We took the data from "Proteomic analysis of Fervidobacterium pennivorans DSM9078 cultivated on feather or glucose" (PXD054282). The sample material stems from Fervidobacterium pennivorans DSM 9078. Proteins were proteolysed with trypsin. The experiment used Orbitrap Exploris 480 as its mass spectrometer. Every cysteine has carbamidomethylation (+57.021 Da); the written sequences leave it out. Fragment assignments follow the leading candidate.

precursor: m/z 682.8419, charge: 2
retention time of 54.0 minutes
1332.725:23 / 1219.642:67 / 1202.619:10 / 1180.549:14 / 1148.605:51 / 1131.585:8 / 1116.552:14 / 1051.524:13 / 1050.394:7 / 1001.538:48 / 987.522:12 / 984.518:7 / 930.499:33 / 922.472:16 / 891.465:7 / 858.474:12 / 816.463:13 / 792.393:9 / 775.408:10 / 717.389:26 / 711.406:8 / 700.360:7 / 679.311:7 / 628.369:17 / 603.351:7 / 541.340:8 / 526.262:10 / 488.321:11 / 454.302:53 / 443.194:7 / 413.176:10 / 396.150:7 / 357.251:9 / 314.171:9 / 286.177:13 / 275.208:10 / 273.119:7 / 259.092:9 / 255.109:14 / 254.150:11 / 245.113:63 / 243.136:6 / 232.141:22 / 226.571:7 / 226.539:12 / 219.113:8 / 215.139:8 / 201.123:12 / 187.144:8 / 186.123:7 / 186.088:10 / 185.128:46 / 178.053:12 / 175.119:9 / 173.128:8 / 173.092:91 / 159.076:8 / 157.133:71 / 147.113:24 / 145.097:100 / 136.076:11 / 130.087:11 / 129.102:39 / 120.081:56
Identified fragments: y1 (147.11), y3 (357.25), y4 (454.30), y5 (541.34), y6 (628.37), y7 (775.41), y8 (922.47), y9 (1051.52), y9²⁺ (526.26), y10 (1180.55), b2 (185.13), b3 (314.17), y1-H2O (129.10), y1-NH3 (130.09), y7-CH4SO (711.41), y8-CH4SO (858.47), y9-CH4SO (987.52), a2 (157.13), a3 (286.18), imm(F) (120.08)
Likeliest peptide: ALEEFM[Oxidation]SSPPLK
Estimated confidence: secure, 99%
Formula: C61H97N13O20S
Calculated mass: 1363.6694 Da
Error: -0.1 ppm
Explained intensity: 35%
Backbone bonds with an ion: 9 of 11
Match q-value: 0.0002
Taxon: Fervidobacterium pennivorans
Neutral mass: 1363.669 Da
Another precursor seems to contribute: TALSANGTIAFANVNDNVKK (3+), giving b2 (173.09), y2 (275.21), y4 (488.32), y5 (603.35), y6 (717.39), y7 (816.46), y8 (930.50), y9 (1001.54), y10 (1148.61), y11 (1219.64), y12 (1332.73)